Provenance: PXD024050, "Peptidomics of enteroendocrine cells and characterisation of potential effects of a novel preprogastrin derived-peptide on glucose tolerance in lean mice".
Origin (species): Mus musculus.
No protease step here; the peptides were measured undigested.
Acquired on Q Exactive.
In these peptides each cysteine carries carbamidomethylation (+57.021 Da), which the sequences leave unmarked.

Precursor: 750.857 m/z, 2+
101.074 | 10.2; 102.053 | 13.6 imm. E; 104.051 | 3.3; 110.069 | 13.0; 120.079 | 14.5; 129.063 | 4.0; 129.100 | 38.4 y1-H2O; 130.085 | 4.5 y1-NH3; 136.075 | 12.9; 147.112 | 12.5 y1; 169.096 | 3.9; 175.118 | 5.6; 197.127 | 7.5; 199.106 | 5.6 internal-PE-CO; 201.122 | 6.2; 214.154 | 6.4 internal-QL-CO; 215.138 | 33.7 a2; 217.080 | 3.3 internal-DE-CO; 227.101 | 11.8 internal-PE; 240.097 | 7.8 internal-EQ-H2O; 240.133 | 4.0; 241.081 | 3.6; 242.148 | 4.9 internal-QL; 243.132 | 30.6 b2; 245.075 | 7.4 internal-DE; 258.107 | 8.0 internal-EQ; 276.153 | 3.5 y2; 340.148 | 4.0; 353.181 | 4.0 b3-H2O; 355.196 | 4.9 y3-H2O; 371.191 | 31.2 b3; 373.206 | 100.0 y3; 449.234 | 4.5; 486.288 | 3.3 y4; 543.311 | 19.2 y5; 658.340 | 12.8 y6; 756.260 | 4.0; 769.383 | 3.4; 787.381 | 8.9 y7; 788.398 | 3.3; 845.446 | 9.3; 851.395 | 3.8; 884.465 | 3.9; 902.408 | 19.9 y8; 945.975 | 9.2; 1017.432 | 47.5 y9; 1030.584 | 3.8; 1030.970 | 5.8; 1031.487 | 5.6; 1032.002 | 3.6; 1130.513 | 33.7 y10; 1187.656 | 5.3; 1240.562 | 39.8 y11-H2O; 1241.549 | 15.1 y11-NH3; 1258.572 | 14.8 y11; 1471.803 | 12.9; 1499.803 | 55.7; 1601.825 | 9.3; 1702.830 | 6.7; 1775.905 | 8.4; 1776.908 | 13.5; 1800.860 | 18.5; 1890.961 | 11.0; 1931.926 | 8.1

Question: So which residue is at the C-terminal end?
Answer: K, lysine.

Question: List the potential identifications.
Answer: LEQLDDEDGLPEK
Conf.: very high, 99%
Close rivals: none found